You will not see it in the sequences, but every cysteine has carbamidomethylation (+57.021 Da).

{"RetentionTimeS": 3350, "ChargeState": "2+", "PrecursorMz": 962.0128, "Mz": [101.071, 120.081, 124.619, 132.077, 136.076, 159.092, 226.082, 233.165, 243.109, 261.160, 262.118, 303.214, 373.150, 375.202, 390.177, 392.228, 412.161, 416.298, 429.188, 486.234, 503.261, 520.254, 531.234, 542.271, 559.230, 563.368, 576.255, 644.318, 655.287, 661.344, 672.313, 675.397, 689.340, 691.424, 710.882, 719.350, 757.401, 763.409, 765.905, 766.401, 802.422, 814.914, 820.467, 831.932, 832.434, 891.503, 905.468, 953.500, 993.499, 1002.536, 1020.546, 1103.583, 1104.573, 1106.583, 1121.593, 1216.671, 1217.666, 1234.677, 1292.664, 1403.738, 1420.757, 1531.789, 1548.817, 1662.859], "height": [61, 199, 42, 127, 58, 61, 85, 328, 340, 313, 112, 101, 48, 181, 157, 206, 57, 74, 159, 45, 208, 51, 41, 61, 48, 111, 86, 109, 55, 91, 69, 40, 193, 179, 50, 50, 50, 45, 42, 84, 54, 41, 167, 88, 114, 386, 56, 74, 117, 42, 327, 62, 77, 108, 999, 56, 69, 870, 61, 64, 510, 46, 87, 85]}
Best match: IFNQWLTEAEQFLRK (confidence 99%)
Elemental formula: C90H135N23O24
Error: +3.1 ppm
From protein: Dystrophin (DMD, P11532)
Organism: Homo sapiens
Neutral mass: 1922.011 Da
Order not shown by the fragments: R14-K15
Explained peaks: immonium Q 101.071; immonium F 120.081; immonium W 159.092; a2 233.165; internal-NQ 243.109; b2 261.160; internal-FN 262.118; y2 303.214; b3 375.202; internal-FNQ 390.177; y3 416.298; internal-NQW 429.188; b4-NH3 486.234; b4 503.261; internal-NQWL 542.271; y4 563.368; internal-FNQW 576.255; a5 661.344; b5-NH3 672.313; b5 689.340; y5 691.424; y11^2+ 710.882; y12-H2O^2+ 765.905; y12-NH3^2+ 766.401; b6 802.422; y6 820.467; y13^2+ 831.932; y13^2+ isotope 832.434; y7 891.503; y14^2+ 905.468; p-NH3^2+ 953.500; y8-H2O 1002.536; y8 1020.546; y9-H2O 1103.583; y9-NH3 1104.573; y9 1121.593; y10-H2O 1216.671; y10-H2O isotope 1217.666; y10 1234.677; y11-NH3 1403.738; y11 1420.757; y12-NH3 1531.789; y12 1548.817; y13 1662.859

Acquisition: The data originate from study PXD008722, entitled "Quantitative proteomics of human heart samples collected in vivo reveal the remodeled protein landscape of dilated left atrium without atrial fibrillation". Material from Homo sapiens was analysed. The sample: material: right atrium biopsy; clinical group: mitral valve regurgitation; fraction: 6. Proteins were digested with trypsin. Instrument used: Q Exactive. Fragmentation used: HCD.